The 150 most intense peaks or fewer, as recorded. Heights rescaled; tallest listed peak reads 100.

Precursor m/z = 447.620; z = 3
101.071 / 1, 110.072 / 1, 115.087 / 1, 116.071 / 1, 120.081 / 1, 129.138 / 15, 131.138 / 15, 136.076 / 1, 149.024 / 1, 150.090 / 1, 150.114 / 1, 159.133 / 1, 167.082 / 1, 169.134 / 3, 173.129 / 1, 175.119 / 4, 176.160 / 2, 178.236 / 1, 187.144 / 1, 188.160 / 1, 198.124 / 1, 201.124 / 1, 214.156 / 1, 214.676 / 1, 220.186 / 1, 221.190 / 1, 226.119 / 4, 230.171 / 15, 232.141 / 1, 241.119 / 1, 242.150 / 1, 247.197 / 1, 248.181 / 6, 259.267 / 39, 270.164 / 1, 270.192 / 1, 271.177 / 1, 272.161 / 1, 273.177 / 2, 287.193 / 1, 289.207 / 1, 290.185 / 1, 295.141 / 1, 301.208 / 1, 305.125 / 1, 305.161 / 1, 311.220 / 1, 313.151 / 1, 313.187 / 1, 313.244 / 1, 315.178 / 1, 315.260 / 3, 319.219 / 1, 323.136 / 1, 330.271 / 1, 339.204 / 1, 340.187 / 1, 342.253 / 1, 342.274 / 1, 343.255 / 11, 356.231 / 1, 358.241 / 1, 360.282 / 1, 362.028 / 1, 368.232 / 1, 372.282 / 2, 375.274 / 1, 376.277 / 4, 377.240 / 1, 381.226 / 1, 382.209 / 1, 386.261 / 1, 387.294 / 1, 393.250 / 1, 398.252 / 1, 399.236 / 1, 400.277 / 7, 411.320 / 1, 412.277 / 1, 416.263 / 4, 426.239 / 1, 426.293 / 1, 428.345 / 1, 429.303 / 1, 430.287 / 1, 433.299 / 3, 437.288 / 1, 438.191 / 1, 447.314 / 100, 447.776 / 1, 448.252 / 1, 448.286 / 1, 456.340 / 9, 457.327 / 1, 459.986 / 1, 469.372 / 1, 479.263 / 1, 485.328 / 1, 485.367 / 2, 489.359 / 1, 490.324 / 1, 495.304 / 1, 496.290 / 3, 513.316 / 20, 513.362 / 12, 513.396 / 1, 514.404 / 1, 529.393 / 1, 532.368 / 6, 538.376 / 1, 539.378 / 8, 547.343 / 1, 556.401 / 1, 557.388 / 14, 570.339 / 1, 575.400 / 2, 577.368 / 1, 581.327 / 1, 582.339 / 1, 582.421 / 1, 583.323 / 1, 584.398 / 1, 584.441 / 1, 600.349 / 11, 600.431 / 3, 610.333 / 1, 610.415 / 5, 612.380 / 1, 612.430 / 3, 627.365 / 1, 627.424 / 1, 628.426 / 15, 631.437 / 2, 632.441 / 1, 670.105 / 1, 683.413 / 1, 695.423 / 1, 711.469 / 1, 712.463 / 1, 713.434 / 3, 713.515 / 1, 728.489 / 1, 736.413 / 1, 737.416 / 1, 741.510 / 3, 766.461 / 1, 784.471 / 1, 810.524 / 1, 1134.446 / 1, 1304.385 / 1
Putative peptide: [+229.1629]-LITALSPQIR (99%)
Modified residues: a TMT 6/10/11-plex tag on the N-terminus | Molecular formula: C58[13C]4H110N15[15N]O16 | Calculated monoisotopic mass: 1339.8390 Da | Share of listed intensity explained: 43% | Backbone bonds with an ion: 8 of 9 | From protein: Uncharacterized protein YhcM (yhcM, P54597) | Organism: Bacillus subtilis | Specificity: one end was not made by the enzyme | Order not shown by the fragments: Q8-I9
Interpreted peaks:
101.071,imm(Q)
129.138,reporter
131.138,reporter
173.129,int(LS-28)
175.119,y1
198.124,int(PQ-28)
201.124,int(LS)
214.156,int(QI-28)
226.119,int(PQ)
230.171,tag ion
242.150,int(QI)
270.192,y2-18
271.177,y2-17
272.161,int(ALS)
295.141,int(SPQ-18)
313.151,int(SPQ)
315.260,a1
339.204,int(PQI)
343.255,b1
398.252,y3-18
399.236,y3-17
416.263,y3
426.239,int(LSPQ)
428.345,a2
456.340,b2
495.304,y4-18
496.290,y4-17
513.316,y4
529.393,a3
539.378,b3-18
557.388,b3
582.339,y5-18
583.323,y5-17
600.349,y5
600.431,a4
610.415,b4-18
628.426,b4
695.423,y6-18
713.434,y6
713.515,a5
741.510,b5
766.461,y7-18
784.471,y7

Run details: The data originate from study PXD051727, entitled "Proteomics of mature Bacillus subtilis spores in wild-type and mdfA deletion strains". Taxon: Bacillus subtilis PY79. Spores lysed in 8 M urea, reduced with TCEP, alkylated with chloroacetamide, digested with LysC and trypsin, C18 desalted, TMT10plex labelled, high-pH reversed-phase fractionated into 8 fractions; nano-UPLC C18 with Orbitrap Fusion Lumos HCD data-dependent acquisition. Conditions of this sample: strain: PY79; material: mature spores; extract: high pH reversed-phase peptide fraction; fraction: 8. enzyme=trypsin.